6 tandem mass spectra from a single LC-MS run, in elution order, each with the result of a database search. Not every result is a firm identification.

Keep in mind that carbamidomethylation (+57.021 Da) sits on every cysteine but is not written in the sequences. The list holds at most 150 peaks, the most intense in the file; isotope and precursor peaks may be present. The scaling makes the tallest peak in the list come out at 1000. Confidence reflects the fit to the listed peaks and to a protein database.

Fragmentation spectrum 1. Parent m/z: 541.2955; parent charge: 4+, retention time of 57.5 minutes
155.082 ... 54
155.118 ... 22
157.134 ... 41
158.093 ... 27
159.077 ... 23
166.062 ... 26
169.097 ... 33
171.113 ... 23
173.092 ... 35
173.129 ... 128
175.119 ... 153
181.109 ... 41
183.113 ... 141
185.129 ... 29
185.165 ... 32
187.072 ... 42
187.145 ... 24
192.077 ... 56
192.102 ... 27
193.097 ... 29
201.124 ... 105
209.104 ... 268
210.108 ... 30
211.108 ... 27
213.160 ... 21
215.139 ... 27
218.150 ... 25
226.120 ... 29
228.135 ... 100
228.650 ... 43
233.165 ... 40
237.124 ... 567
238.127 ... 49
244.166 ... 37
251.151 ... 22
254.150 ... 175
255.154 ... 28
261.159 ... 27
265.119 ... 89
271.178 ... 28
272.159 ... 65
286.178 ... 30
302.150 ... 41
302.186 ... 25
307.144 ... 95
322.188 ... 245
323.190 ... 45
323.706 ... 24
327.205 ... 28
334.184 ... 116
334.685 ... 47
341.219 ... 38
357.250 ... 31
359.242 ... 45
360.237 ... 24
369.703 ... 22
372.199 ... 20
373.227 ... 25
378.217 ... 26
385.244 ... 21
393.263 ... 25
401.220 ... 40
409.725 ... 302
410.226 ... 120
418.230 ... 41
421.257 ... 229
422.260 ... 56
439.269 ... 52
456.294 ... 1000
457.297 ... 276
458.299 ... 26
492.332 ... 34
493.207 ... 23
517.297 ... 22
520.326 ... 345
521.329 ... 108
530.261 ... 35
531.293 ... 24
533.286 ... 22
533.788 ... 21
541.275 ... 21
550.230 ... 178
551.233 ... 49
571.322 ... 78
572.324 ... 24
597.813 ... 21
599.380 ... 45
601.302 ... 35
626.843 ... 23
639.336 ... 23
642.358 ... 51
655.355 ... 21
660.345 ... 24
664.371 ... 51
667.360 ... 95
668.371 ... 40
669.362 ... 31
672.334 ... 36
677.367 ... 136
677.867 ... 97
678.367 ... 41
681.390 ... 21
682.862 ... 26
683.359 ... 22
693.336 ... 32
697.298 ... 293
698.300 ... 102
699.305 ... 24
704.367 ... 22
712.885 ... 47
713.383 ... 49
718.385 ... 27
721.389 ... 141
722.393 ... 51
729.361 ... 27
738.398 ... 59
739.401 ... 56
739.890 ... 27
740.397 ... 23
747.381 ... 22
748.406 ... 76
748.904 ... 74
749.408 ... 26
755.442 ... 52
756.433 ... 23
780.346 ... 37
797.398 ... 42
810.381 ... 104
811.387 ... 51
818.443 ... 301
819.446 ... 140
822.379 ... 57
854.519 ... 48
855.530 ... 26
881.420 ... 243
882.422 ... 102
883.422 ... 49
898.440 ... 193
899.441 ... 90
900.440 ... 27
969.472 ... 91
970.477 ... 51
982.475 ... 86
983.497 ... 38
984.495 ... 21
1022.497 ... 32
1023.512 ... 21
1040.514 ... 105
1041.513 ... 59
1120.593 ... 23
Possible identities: unidentified
Measured neutral mass: 2161.153 Da

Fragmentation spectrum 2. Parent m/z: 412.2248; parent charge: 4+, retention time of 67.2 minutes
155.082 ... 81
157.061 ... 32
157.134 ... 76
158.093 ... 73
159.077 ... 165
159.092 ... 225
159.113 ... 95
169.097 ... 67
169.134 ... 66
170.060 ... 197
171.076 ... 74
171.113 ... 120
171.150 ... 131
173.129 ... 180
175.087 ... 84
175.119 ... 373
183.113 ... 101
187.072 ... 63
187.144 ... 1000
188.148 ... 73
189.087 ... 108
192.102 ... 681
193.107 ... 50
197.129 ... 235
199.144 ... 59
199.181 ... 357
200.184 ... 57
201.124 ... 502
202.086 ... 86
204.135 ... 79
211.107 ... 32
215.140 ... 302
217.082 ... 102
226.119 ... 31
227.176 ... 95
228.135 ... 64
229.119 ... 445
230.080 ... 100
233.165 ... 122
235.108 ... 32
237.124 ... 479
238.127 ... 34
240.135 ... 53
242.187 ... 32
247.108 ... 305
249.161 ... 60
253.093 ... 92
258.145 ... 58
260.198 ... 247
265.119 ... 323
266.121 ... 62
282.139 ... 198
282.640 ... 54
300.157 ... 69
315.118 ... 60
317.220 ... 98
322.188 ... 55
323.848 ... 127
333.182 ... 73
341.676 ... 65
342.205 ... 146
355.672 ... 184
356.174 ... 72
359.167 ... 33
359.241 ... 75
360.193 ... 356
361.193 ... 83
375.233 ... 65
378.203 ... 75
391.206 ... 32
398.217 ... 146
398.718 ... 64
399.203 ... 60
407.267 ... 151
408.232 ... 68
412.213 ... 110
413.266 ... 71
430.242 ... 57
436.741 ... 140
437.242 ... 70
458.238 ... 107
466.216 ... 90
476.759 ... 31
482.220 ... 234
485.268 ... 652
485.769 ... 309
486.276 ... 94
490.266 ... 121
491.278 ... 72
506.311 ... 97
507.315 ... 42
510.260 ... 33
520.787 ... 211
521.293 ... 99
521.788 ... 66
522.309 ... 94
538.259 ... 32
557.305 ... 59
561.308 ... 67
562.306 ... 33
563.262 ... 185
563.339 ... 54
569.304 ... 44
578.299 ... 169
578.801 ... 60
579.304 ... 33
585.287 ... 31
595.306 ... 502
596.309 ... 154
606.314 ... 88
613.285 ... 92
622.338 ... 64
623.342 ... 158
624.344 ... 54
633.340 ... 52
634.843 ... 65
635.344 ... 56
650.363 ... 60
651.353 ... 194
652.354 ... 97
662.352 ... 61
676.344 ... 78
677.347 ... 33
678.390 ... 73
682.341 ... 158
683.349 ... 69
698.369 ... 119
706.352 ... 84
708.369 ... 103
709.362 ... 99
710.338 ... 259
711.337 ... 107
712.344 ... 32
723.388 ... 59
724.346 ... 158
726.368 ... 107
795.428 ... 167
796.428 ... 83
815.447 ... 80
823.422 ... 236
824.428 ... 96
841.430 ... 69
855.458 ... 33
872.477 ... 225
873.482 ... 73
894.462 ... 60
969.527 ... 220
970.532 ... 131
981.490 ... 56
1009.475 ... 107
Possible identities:
- YTIIDAPGHRDFIK	near certain
Measured neutral mass: 1644.870 Da | Order not fixed by the main ion series: Y1-T2, R10-D11, I13-K14
Assignments:
y2	260.198
y3	407.267
y3^2	204.135
y5	678.390
y6	815.447
y6^2	408.232
y7	872.477
y7^2	436.741
y8	969.527
y8^2	485.268
y8^3	323.848
y9^2	520.787
y10^2	578.299
y11^2	634.843
b2	265.119
b3	378.203
b5	606.314
y2-H2O	242.187
y8-NH3^2	476.759
b2-H2O	247.108
b3-H2O	360.193
a2	237.124
int APG	226.119
int IDA	300.157
int IID	342.205
int GHRD	466.216
int PGHRDF	710.338
a2 M+1	238.127
b2 M+1	266.121
b3-H2O M+1	361.193
y7^2 M+1	437.242
y8^2 M+1	485.769
y9^2 M+1	521.293
y10^2 M+1	578.801
y10^2 M+2	579.304
y11^2 M+1	635.344
int PGHRDF M+1	711.337
int PGHRDF M+2	712.344
y7 M+1	873.482
y8 M+1	970.532

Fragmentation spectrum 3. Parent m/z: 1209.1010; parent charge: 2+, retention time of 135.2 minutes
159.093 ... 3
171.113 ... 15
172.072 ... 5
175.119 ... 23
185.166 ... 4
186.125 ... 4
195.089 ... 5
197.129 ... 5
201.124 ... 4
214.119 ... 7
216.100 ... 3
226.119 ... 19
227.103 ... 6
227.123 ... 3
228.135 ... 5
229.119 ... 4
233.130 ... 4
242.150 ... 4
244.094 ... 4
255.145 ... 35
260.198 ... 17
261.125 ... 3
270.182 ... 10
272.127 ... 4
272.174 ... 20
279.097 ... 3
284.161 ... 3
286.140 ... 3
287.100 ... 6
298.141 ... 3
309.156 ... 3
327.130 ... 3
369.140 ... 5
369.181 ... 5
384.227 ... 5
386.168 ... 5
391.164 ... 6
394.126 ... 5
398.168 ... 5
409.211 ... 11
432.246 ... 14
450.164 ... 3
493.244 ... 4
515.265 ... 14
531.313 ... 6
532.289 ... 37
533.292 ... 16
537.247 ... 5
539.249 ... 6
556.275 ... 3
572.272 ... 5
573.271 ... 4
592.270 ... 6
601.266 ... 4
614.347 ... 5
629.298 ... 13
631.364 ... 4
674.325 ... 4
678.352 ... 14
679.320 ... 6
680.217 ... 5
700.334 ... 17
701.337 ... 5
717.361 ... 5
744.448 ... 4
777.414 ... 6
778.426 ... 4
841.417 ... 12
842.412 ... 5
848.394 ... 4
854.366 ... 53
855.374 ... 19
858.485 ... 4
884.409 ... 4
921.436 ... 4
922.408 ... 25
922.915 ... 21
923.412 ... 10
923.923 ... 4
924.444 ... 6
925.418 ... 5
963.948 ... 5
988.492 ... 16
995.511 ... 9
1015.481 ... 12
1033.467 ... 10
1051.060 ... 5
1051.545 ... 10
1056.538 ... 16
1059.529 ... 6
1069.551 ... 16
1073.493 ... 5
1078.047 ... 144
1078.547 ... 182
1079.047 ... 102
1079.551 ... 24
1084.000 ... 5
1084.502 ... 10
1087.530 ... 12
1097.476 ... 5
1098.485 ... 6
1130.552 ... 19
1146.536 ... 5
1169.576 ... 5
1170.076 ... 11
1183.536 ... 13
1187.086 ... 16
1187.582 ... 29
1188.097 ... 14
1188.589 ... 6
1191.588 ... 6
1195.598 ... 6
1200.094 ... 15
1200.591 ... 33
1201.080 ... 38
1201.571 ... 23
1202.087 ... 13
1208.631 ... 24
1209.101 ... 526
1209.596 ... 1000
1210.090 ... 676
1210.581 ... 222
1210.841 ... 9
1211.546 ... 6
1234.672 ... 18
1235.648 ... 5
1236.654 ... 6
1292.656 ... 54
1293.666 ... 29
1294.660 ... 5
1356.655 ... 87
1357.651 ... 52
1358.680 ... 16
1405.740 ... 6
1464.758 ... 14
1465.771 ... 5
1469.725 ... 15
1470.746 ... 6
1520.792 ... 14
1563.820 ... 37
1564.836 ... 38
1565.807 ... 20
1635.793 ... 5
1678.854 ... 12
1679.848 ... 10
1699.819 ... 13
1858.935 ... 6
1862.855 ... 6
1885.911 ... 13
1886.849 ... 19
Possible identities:
- FDGALNVDVTEFQTNLVPYPR with a sodium ion in place of a proton (+21.982 Da) (unlocalised)	toss-up
Measured neutral mass: 2416.187 Da
Assignments:
y1	175.119
y2	272.174
y4	532.289
y5	631.364
y6	744.448
y7	858.485
y10	1234.672
y12	1464.758
y13	1563.820
y19^2	1078.047
b4	391.164
b7	717.361
b8	854.366
b11	1183.536
b17	1885.911
y2-NH3	255.145
y4-NH3	515.265
y19-NH3^2	1069.551
b6-NH3	601.266
b7-NH3	700.334
precursor-H2O^2	1200.094
precursor-NH3^2	1200.591
precursor^2	1209.101
int GAL	242.150
int DGA	244.094
y4 M+1	533.292
b7-NH3 M+1	701.337
b8 M+1	855.374
y19^2 M+1	1078.547
y19^2 M+2	1079.047
y19^2 M+3	1079.551
precursor^2 M+1	1209.596
precursor^2 M+2	1210.090
y12 M+1	1465.771
y13 M+1	1564.836

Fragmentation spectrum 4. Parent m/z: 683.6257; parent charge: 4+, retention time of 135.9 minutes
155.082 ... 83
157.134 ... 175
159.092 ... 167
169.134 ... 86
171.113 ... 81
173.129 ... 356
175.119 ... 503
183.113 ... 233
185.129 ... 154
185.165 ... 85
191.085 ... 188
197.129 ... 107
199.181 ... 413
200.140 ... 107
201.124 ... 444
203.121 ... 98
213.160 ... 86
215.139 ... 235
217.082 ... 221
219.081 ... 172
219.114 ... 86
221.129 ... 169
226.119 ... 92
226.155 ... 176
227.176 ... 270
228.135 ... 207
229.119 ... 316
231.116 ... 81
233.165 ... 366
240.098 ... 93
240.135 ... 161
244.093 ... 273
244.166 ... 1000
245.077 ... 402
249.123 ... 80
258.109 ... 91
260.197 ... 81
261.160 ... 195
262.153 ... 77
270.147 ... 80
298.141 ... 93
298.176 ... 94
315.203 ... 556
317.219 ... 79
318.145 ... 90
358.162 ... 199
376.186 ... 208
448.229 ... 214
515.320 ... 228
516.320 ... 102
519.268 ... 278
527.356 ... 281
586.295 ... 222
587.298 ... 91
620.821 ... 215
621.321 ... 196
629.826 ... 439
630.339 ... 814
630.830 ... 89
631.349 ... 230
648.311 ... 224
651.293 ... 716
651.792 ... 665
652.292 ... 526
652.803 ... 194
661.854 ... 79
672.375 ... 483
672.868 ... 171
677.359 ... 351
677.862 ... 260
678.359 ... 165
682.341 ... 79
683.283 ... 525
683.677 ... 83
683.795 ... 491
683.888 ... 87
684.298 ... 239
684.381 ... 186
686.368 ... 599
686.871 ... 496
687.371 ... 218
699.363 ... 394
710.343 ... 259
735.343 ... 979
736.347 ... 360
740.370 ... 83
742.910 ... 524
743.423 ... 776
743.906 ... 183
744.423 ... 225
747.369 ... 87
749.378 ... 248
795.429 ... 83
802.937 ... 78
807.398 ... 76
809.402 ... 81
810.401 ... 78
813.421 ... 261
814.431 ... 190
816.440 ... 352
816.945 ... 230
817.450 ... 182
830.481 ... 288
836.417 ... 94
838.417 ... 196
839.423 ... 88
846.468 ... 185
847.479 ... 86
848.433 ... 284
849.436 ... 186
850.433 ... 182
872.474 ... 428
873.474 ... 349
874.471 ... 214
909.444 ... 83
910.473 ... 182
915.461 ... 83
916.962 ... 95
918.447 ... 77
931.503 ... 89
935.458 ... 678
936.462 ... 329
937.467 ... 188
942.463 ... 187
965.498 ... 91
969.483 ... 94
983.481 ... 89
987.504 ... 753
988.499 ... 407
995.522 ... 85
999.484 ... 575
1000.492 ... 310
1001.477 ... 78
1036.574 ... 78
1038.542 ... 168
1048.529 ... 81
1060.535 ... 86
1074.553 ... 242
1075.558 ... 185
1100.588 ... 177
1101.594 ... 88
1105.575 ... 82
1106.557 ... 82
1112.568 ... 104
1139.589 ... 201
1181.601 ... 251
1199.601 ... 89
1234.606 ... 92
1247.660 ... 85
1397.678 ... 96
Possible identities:
- KAFAEAEK[+14.0157]NAPSIIFIDEIDSIAPK	likely
- KAFAEAE[+14.0157]KNAPSIIFIDEIDSIAPK	long shot
- KAFAE[+14.0157]AEKNAPSIIFIDEIDSIAPK	long shot
The fragments leave the site open.
Measured neutral mass: 2730.474 Da
Assignments (top candidate):
y2	244.166
y3	315.203
y5	515.320
y8	872.474
y9	987.504
y10	1100.588
y11	1247.660
b2	200.140
b7	747.369
b10	1074.553
b12^2	629.826
b13^2	686.368
b14^2	742.910
b15^2	816.440
y2-H2O	226.155
y3-NH3	298.176
y9-H2O	969.483
b2-NH3	183.113
b12-H2O^2	620.821
b13-H2O^2	677.359
int IDE	358.162
int FID	376.186
y5 M+1	516.320
b12-H2O^2 M+1	621.321
b13-H2O^2 M+1	677.862
b13-H2O^2 M+2	678.359
b13^2 M+1	686.871
b13^2 M+2	687.371
b15^2 M+1	816.945
b15^2 M+2	817.450
y8 M+1	873.474
y8 M+2	874.471
y9 M+1	988.499
b10 M+1	1075.558
y10 M+1	1101.594

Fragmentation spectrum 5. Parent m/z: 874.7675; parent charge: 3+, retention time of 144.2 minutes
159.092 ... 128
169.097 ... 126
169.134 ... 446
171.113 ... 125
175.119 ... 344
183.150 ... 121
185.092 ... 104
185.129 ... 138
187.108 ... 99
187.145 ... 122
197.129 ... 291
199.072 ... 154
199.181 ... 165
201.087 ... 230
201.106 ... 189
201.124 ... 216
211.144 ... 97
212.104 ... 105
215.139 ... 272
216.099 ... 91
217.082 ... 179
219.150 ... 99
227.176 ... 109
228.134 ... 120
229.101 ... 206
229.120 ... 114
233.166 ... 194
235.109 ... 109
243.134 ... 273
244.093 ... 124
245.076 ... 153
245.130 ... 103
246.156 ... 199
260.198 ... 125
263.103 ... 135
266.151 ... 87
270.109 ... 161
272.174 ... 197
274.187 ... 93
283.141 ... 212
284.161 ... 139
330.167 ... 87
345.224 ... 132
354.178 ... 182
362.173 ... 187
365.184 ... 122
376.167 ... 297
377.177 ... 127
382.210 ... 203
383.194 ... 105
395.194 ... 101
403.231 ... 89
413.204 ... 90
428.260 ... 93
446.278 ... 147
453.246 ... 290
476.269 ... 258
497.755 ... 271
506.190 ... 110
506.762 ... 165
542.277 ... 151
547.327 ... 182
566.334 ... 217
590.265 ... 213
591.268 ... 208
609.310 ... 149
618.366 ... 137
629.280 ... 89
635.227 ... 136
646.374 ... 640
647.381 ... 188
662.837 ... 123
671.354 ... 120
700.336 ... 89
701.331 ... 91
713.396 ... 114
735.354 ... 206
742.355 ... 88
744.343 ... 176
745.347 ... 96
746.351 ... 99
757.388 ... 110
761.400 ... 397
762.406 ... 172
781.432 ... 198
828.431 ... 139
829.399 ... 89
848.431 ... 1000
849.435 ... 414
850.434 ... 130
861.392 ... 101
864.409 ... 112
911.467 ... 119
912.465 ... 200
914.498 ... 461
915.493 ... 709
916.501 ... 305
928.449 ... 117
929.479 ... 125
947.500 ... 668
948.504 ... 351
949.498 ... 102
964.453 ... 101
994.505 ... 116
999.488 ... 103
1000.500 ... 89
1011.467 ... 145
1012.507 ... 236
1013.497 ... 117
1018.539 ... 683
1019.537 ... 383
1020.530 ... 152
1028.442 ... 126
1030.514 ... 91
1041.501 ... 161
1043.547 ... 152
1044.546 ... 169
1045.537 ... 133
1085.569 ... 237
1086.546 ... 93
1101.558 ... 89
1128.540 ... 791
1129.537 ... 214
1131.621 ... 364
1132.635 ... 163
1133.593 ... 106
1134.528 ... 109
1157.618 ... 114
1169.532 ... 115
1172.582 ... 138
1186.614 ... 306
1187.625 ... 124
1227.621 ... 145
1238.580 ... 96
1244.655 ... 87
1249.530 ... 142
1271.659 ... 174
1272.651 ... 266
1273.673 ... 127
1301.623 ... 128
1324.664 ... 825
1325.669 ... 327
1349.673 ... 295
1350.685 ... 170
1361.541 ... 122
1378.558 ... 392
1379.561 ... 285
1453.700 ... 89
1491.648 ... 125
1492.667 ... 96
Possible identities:
- IESQEGLDN[+0.9840]FDEILAVSDGIMVAR	likely
- IESQ[+0.9840]EGLDNFDEILAVSDGIMVAR	long shot
The fragments leave the site open.
Measured neutral mass: 2621.281 Da
Assignments (top candidate):
y1	175.119
y2	246.156
y3	345.224
y4	476.269
y6	646.374
y7	761.400
y8	848.431
y9	947.500
y10	1018.539
y11	1131.621
b2	243.134
b3	330.167
b11	1249.530
b12	1378.558
b13	1491.648
b12-NH3	1361.541
a2	215.139
y6 M+1	647.381
y7 M+1	762.406
y8 M+1	849.435
y8 M+2	850.434
y9 M+1	948.504
y10 M+1	1019.537
b12 M+1	1379.561

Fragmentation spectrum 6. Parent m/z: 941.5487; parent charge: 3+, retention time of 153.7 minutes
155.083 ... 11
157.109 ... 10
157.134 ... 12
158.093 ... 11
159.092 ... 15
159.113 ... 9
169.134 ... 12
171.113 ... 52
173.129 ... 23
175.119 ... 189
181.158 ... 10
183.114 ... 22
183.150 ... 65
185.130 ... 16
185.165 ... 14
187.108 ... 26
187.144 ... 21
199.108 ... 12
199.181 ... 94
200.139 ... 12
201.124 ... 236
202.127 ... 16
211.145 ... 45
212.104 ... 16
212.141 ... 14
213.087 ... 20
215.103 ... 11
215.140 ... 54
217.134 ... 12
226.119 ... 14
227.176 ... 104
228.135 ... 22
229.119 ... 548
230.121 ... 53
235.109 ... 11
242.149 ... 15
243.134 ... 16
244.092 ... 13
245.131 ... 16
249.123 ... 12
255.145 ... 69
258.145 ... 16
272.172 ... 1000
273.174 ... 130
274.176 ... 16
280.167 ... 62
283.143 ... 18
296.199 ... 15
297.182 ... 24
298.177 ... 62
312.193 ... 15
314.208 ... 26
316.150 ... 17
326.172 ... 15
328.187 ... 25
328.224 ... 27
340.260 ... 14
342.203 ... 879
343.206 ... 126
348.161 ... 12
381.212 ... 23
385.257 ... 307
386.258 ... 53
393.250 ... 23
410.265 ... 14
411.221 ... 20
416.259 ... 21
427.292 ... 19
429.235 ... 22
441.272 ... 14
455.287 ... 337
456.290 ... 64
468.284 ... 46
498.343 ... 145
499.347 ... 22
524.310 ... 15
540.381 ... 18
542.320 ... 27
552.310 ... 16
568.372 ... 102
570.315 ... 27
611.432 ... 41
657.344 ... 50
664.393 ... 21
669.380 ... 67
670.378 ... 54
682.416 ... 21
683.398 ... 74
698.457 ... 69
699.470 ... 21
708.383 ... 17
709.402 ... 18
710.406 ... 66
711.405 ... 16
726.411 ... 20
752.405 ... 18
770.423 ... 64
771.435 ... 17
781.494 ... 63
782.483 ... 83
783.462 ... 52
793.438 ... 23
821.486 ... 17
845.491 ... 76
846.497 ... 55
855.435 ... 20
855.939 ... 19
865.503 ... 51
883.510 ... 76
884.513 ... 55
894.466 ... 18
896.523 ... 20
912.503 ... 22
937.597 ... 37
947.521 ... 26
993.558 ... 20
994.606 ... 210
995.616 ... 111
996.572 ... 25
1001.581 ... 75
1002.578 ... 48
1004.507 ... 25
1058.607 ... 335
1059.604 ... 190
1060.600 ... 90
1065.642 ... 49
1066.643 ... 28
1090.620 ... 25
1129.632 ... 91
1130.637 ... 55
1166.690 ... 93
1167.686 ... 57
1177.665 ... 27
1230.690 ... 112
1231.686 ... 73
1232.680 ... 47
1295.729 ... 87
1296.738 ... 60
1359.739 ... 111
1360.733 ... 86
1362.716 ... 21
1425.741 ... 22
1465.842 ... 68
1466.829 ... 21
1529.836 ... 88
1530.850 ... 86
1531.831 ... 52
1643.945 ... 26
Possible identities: not identified
Measured neutral mass: 2821.624 Da

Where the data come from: Enzyme used for proteolysis: trypsin. Instrument for these spectra: Q Exactive.